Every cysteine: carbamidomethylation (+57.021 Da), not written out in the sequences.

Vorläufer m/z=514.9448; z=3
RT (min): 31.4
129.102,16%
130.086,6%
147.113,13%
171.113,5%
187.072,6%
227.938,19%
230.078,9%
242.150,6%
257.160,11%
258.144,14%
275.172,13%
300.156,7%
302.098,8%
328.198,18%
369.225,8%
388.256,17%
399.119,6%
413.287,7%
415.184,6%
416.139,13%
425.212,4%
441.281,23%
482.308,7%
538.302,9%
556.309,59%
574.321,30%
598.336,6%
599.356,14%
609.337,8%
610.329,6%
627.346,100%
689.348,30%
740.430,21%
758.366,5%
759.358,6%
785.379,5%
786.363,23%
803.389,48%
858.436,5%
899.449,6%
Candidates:
- KGAAIDALNDGELQK (99%)
Modifications: none
Molecular formula: C65H111N19O24
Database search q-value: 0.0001
Measured neutral mass: 1541.813 Da
Residues whose order the peaks leave open: K1-A3, G11-E12
Peak identities: {"129.102": "y1-H2O", "130.086": "y1-NH3", "147.113": "y1", "187.072": "int. DA", "230.078": "int. ND", "242.150": "int. LQ", "257.160": "b3", "258.144": "y2-NH3", "275.172": "y2", "300.156": "int. AID", "302.098": "int. DGE", "328.198": "b4", "388.256": "y3", "413.287": "a5", "415.184": "int. DGEL", "416.139": "int. NDGE", "441.281": "b5", "538.302": "b6-H2O", "556.309": "b6", "574.321": "y5", "609.337": "b7-H2O", "627.346": "b7", "689.348": "y6", "740.430": "b8", "785.379": "y7-H2O", "786.363": "y7-NH3", "803.389": "y7", "899.449": "y8-NH3"}

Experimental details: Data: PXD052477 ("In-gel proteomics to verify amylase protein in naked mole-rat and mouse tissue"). The study covers Mus musculus and Heterocephalus glaber. Sample details: extract: in-gel tryptic digest. Protease used: trypsin. Instrument: Orbitrap Exploris 480; fragmentation: HCD.